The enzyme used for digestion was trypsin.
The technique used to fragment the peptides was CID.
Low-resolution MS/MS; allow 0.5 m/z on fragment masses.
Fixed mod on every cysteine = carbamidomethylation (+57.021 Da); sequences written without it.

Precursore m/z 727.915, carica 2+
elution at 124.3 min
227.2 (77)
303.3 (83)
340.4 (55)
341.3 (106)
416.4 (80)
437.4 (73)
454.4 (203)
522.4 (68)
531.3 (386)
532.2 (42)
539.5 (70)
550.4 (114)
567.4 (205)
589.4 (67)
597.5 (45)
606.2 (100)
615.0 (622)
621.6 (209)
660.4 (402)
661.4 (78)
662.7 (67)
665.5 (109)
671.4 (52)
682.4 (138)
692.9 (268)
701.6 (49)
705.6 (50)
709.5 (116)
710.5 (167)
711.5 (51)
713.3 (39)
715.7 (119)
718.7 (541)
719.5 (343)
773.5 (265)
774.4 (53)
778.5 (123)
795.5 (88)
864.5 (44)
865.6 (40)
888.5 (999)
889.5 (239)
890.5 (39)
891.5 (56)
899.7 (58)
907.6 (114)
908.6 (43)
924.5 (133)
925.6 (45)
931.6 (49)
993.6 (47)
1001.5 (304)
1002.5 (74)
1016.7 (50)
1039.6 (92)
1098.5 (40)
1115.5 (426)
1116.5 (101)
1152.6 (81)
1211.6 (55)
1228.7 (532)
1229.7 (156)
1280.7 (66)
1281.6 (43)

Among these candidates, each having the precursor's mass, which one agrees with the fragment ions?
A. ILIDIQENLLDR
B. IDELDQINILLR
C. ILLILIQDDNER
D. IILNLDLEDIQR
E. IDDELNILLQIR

Select D (IILNLDLEDIQR). The b and y ions that match come to 7 for A, 2 for B, 9 for C, 21 for D and 4 for E.

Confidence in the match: 99%
Peak annotations: 227.2 b2; 303.3 y2; 340.4 b3; 416.4 y3; 437.4 b4-NH3; 454.4 b4; 531.3 y4; 532.2 y4 iso1; 539.5 a5; 550.4 b5-NH3; 567.4 b5; 615.0 y10^2; 660.4 y5; 661.4 y5 iso1; 665.5 b6-NH3; 671.4 y11^2; 682.4 b6; 718.7 p-H2O^2; 773.5 y6; 774.4 y6 iso1; 778.5 b7-NH3; 795.5 b7; 888.5 y7; 889.5 y7 iso1; 907.6 b8-NH3; 908.6 b8-NH3 iso1; 924.5 b8; 925.6 b8 iso1; 1001.5 y8; 1002.5 y8 iso1; 1039.6 b9; 1098.5 y9-NH3; 1115.5 y9; 1116.5 y9 iso1; 1152.6 b10; 1211.6 y10-NH3; 1228.7 y10; 1229.7 y10 iso1; 1280.7 b11; 1281.6 b11 iso1